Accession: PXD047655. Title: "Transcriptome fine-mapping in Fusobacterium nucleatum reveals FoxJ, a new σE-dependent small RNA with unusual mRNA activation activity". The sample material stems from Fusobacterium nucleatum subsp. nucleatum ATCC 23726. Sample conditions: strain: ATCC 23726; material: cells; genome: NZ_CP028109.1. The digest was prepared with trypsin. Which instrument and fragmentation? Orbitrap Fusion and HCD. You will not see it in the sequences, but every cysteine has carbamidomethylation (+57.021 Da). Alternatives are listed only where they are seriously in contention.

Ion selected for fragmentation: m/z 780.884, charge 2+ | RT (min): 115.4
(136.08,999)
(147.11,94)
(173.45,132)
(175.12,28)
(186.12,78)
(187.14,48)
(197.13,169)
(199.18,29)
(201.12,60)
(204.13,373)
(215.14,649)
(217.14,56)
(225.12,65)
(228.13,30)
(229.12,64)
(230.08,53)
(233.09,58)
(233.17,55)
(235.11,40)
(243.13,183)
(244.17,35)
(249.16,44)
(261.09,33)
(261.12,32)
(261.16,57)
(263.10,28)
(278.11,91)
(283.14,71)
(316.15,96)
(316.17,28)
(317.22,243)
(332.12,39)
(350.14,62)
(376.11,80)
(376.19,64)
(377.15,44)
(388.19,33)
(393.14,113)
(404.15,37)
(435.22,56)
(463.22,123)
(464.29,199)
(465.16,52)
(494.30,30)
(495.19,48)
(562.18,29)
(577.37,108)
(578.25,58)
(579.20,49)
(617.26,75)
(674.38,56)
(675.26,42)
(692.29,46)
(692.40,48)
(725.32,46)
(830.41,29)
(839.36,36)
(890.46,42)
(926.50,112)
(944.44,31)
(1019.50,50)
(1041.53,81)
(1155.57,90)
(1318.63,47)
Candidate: ELYNDFSDLFIGK
Reliability: confident
Could also be: none
Modified residues: none
Protein match: DNA polymerase III, delta subunit (HMPREF0397_1593, D5REF8)
Taxon: Fusobacterium nucleatum
Order not shown by the fragments: E1-L2, F6-S7
Assigned peaks:
| m/z | ion |
|---|---|
| 136.08 | imm Y |
| 147.11 | y1 |
| 186.12 | y2-H2O |
| 201.12 | internal-DL-CO |
| 204.13 | y2 |
| 215.14 | a2 |
| 225.12 | b2-H2O |
| 229.12 | internal-DL |
| 230.08 | internal-ND |
| 233.17 | internal-LF-CO |
| 235.11 | internal-FS |
| 243.13 | b2 |
| 261.16 | internal-LF |
| 263.10 | internal-DF |
| 278.11 | internal-YN |
| 316.15 | internal-SDL |
| 317.22 | y3 |
| 332.12 | internal-DFS-H2O |
| 350.14 | internal-DFS |
| 376.19 | internal-DLF |
| 377.15 | internal-NDF |
| 388.19 | b3-H2O |
| 393.14 | internal-YND |
| 463.22 | internal-FSDL |
| 464.29 | y4 |
| 465.16 | internal-DFSD |
| 577.37 | y5 |
| 617.26 | b5-H2O |
| 674.38 | y6-H2O |
| 692.40 | y6 |
| 926.50 | y8 |
| 1041.53 | y9 |
| 1155.57 | y10 |
| 1318.63 | y11 |